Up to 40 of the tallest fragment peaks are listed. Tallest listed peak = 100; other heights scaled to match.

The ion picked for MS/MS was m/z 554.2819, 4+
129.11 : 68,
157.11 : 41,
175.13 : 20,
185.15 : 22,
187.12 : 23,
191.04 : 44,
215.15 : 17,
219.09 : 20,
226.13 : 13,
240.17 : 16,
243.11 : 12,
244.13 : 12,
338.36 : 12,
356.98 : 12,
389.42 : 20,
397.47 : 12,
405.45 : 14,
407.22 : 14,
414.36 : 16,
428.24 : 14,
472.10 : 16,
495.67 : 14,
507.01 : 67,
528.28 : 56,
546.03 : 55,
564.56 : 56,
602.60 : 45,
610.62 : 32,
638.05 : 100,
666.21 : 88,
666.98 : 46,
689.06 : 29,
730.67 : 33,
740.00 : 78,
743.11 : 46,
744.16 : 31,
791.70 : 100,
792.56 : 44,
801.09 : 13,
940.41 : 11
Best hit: DCGNDKPPLFDAQVGKPTRR (prob. 0.90)
PTMs: none
Monoisotopic mass: 2213.1011 Da
Precursor mass error: -1.2 ppm
Explained intensity: 50%
Bond coverage: 8 of 19
Order taken from the database: D1-C2, G3-K6, P8-L9, A12-Q13, V14-R19
Fragment ions: 157.11 -> y1-H2O; 175.13 -> y1; 191.04 -> a2; 219.09 -> b2; 407.22 -> y7²⁺; 414.36 -> b8²⁺ or y3-H2O; 495.67 -> y13³⁺; 507.01 -> y9²⁺; 528.28 -> y14³⁺; 564.56 -> y10²⁺; 638.05 -> y11²⁺; 666.21 -> y18³⁺; 743.11 -> y13²⁺; 791.70 -> y14²⁺; 940.41 -> b9

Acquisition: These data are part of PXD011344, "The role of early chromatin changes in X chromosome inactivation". Derived from Mus musculus. Conditions of this sample: strain: TX1072 female embryonic stem cell line or derived clone; material: embryonic stem cell nuclear extract; extract: anti-FLAG immunoprecipitation, on-bead digest. Digest: trypsin. Instrument = Orbitrap Fusion; fragmentation = HCD. The fragment scans are low resolution (about ±0.5 m/z).